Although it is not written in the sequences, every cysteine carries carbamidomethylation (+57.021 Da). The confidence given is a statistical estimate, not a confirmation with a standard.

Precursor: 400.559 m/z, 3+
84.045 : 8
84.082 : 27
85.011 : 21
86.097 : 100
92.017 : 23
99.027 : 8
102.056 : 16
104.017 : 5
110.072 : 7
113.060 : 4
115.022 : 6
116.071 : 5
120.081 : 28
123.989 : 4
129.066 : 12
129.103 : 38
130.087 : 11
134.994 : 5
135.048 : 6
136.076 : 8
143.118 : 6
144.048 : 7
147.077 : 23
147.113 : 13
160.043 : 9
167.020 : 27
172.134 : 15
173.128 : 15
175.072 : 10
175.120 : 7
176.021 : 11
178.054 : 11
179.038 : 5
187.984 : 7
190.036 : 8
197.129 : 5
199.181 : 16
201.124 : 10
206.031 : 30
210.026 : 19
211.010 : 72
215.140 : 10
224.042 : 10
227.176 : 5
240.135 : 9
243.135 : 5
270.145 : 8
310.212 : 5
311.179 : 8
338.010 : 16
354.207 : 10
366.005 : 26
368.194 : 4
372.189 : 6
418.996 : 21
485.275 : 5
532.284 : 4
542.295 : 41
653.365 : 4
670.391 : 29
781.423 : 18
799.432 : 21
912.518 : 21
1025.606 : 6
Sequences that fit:
* SSLLEKGLD[-18.0106]GAK [80%]
* none of these [20%]
Fragment matches:
84.045 → immonium E-H2O
84.082 → immonium K-NH3
86.097 → immonium L/I
102.056 → immonium E
129.103 → y1-H2O
130.087 → y1-NH3
147.077 → a2
147.113 → y1
175.072 → b2
201.124 → y2-NH3
270.145 → b3-H2O
372.189 → y4
485.275 → y5
542.295 → y6
653.365 → y7-NH3
670.391 → y7
781.423 → y8-H2O
799.432 → y8
912.518 → y9
1025.606 → y10

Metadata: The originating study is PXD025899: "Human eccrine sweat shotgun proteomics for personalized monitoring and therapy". The biological source of the sample is Homo sapiens. The sample: material: eccrine sweat; clinical group: healthy. Proteolysis was carried out with trypsin. The instrument was Q Exactive Plus. Fragment m/z values are singly charged equivalents where a charge could be assigned, and as recorded otherwise.